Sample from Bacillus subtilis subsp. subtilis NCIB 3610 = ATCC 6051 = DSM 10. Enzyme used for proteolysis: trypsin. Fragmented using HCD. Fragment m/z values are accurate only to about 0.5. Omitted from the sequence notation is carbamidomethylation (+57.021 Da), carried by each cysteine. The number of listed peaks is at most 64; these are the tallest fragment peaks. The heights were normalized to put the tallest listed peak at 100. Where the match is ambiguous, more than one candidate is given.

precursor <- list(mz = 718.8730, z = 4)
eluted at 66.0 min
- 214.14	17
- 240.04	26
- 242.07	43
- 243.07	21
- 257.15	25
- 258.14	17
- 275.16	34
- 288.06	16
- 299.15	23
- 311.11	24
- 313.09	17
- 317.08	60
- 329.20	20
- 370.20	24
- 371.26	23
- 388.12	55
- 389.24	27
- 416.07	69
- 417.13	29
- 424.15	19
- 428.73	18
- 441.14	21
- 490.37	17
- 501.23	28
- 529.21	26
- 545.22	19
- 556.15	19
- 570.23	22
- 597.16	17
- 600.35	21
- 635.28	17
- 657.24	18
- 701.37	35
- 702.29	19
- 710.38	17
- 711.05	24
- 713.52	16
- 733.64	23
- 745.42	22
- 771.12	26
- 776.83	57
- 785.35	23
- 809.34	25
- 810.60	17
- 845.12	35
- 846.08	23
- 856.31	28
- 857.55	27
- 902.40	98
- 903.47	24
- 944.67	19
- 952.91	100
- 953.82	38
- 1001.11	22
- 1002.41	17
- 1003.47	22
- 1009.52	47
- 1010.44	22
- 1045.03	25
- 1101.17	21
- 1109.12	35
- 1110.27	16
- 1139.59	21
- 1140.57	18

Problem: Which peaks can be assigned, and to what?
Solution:
| m/z | ion |
|---|---|
| 257.15 | y2-H2O |
| 275.16 | y2 |
| 317.08 | b3 |
| 370.20 | y3-H2O |
| 388.12 | y3 |
| 416.07 | b4 |
| 501.23 | y4 |
| 529.21 | b5 |
| 570.23 | y10 2+ |
| 600.35 | y5 |
| 657.24 | b6 |
| 785.35 | b7 |
| 809.34 | y13 2+ |
| 845.12 | y14 2+ |
| 856.31 | b8 |
| 902.40 | y15 2+ |
| 952.91 | y16 2+ |
| 1002.41 | y9 |
| 1009.52 | y17 2+ |
| 1139.59 | y10 |
| 1140.57 | y10 isotope |

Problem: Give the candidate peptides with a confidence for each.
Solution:
#1 DSNVIQQALTNAEYWHGVMDVIIKK	high, 99%

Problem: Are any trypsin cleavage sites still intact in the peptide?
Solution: The chain stayed uncut after K24, which makes 1.

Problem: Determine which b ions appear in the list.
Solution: b3, b4, b5, b6, b7 and b8.